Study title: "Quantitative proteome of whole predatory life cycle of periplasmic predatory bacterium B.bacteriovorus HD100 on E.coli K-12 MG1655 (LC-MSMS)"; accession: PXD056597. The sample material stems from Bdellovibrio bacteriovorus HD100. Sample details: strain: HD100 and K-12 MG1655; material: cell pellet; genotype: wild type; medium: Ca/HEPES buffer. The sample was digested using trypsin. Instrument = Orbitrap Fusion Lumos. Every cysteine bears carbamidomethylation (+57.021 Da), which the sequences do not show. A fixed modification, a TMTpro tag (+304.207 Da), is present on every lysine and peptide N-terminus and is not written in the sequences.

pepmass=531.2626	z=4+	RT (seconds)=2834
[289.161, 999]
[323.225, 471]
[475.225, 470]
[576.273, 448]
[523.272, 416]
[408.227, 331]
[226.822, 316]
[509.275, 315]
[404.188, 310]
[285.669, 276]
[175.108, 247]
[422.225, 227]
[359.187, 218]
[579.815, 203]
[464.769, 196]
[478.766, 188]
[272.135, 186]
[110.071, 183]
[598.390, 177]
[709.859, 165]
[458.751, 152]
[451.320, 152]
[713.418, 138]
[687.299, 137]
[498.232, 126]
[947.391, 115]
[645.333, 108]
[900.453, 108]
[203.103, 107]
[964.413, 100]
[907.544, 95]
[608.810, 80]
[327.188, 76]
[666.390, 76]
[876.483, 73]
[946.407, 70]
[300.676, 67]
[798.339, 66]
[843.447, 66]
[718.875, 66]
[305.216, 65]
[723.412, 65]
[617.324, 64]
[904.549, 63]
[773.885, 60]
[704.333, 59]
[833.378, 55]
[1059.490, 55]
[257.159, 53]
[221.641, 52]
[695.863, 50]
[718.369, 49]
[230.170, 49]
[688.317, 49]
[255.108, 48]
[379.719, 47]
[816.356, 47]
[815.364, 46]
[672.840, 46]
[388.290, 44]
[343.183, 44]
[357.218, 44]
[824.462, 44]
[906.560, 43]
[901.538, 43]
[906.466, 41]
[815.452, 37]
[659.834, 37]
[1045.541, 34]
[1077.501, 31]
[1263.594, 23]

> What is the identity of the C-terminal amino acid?
Arginine (R)

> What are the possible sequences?
TTGWSAHIMEQTADNR [99%]

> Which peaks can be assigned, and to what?
- immonium H, 110.07
- y2-17, 272.14
- y2, 289.16
- intact tag, 305.22
- y3, 404.19
- y4, 475.23
- b7^2, 523.27
- y5, 576.27
- b8^2, 579.82
- b9^2, 645.33
- y6-17, 687.30
- y6, 704.33
- b10^2, 709.86
- b11^2, 773.89
- y7-18, 815.36
- y7, 833.38
- y8-18, 946.41
- y8-17, 947.39
- y8, 964.41
- b7, 1045.54
- y9-18, 1059.49
- y9, 1077.50